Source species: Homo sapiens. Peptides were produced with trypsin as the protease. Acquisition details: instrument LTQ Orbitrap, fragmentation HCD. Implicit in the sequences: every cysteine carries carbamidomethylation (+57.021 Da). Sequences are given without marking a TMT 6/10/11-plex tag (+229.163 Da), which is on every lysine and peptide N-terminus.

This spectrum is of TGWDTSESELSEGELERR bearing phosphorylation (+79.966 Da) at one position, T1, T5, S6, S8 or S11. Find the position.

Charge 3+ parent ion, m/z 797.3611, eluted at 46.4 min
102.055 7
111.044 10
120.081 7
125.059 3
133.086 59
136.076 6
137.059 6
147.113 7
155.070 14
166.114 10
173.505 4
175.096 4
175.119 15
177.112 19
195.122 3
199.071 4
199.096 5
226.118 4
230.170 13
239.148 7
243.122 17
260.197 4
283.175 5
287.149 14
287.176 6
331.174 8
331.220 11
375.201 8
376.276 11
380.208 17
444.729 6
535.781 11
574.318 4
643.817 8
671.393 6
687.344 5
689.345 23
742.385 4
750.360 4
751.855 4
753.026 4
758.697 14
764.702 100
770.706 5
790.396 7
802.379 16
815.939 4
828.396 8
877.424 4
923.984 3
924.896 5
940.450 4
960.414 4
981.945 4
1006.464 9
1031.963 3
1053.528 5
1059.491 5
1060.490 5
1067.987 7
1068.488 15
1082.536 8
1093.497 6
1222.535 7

Evidence: b(8) at 1093.497 and b(9) at 1222.535. Fits S11. Does not fit S8. The ions b(7) at 1006.464, b(8) at 1093.497 and b(9) at 1222.535 fit S11 and not S6. The ion evidence from b(5) at 790.396, b(7) at 1006.464 and b(9) at 1222.535 matches a modified S11 and not a modification on T5. The modified residue is S11: TGWDTSESELS(ph)EGELERR.

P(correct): 0.99
Peak labels:
  764.702 precursor-H3PO4+++
  689.345 b(4)
  380.208 y(6)++
  802.379 y(14)-H3PO4++
  175.119 y(1)
  230.170 tag ion
  535.781 y(9)-H3PO4++
  331.220 b(1)
  166.114 y(2)++
  1006.464 b(7)
  643.817 y(11)-H3PO4++
  102.055 imm E
  790.396 b(5)
  1222.535 b(9)
  1093.497 b(8)
  444.729 y(7)++
  287.176 y(4)++
  1059.491 b(17)-H3PO4++
  742.385 y(6)-NH3
  877.424 b(6)
  574.318 b(3)
  751.855 y(13)-H3PO4++